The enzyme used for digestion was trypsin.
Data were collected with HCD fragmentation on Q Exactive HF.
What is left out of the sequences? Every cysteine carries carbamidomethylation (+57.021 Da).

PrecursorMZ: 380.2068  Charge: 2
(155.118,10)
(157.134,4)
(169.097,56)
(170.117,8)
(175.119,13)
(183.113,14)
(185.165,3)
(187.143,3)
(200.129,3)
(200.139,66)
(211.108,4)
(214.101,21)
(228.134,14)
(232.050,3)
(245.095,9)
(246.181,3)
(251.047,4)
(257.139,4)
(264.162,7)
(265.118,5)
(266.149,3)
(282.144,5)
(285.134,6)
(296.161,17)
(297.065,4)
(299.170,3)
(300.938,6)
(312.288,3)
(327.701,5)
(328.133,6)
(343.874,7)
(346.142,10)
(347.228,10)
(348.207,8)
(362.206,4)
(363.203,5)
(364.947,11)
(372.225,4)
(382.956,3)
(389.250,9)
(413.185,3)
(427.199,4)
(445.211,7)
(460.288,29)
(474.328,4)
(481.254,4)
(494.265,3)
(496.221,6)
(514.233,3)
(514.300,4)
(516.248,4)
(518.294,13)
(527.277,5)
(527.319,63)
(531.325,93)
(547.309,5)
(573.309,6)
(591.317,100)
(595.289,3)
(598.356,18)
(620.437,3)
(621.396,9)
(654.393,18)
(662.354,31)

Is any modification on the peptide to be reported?
Modified: yes (oxidation on M4).

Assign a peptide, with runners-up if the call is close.
* PAPM(ox)TVK 98%

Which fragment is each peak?
b2 = 169.097, y2 = 246.181, y5-CH4SO(2+) = 264.162, b3 = 266.149, y5(2+) = 296.161, int PM(ox)T-H2O = 328.133, int PM(ox)T = 346.142, y3 = 347.228, p-CH4SO(2+) = 348.207, b4 = 413.185, int PM(ox)TV = 445.211, y4 = 494.265, b5-H2O = 496.221, b5 = 514.233, y5-CH4SO = 527.319, y5-H2O = 573.309, y5 = 591.317, b6-H2O = 595.289, y6-CH4SO = 598.356, y6 = 662.354